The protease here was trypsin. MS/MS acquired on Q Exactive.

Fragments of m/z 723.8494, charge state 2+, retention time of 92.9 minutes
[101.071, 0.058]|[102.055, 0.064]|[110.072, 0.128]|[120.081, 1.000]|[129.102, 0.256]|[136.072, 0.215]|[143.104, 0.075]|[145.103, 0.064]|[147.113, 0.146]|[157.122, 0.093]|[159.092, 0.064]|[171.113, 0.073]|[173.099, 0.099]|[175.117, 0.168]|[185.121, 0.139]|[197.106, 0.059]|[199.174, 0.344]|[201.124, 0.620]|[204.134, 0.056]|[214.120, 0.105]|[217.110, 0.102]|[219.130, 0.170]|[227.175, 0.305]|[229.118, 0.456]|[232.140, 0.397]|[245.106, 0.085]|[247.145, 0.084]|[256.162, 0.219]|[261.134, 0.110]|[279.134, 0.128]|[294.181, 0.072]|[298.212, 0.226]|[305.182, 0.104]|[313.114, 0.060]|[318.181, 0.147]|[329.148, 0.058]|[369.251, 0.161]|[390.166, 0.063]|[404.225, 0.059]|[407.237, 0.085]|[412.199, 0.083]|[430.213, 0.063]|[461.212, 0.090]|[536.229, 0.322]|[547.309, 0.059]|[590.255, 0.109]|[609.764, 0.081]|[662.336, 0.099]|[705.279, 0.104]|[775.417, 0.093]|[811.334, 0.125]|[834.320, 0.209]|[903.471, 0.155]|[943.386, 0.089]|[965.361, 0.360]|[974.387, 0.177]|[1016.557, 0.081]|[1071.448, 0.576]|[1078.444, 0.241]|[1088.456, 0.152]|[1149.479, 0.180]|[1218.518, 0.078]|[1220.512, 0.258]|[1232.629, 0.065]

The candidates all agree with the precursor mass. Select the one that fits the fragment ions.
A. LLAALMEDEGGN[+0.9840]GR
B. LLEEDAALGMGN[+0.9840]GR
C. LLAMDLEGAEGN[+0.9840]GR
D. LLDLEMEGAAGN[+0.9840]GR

A

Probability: 98%
Interpreted peaks:
175.117	y1
232.140	y2
461.212	y5
590.255	y6
705.279	y7
834.320	y8
965.361	y9
1078.444	y10
1149.479	y11
1220.512	y12
227.175	b2
298.212	b3
369.251	b4
102.055	imm. E